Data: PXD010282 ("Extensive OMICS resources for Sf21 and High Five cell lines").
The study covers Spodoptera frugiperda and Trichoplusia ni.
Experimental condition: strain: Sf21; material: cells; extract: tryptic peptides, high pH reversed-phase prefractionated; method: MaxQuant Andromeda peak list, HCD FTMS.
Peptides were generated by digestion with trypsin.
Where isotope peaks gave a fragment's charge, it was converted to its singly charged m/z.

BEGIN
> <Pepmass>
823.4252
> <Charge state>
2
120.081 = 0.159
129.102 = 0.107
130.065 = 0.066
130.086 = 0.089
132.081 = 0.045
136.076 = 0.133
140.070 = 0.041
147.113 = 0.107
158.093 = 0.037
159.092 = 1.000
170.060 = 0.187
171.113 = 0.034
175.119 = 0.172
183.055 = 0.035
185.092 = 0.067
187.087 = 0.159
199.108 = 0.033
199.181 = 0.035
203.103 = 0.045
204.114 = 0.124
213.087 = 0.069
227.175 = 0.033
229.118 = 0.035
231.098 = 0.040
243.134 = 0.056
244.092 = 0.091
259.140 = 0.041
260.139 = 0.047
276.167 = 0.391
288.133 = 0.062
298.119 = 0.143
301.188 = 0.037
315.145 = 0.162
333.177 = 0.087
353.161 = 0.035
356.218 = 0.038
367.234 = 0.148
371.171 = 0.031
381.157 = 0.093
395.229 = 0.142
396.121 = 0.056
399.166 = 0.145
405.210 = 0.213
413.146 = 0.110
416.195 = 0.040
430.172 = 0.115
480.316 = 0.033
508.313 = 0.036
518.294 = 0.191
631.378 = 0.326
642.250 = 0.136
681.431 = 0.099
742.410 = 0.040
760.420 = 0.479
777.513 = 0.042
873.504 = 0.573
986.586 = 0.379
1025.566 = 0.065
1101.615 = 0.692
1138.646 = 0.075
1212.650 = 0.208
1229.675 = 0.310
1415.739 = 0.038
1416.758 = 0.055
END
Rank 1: ETWQDLLELIETR
Probability: 0.99
Next best: -
Modified residues: none
Theoretical neutral mass: 1644.8359 Da
Precursor neutral mass: 1644.836 Da
What each peak is: {"y1": 175.12, "y2": 276.17, "y3": 405.21, "y4": 518.29, "y5": 631.38, "y6": 760.42, "y7": 873.50, "y8": 986.59, "y9": 1101.62, "y10": 1229.68, "b2": 231.10, "y1-NH3": 158.09, "y2-NH3": 259.14, "y6-H2O": 742.41, "y10-NH3": 1212.65, "b2-H2O": 213.09, "b3-H2O": 399.17, "b5-H2O": 642.25, "a2": 203.10, "internal LL-CO": 199.18, "internal LL": 227.18, "internal DL": 229.12, "internal LE": 243.13, "internal QD": 244.09, "internal TW-CO": 260.14, "internal TW": 288.13, "internal WQ": 315.15, "internal LLE": 356.22, "internal TWQ": 416.20, "internal WQD": 430.17, "immonium W": 159.09}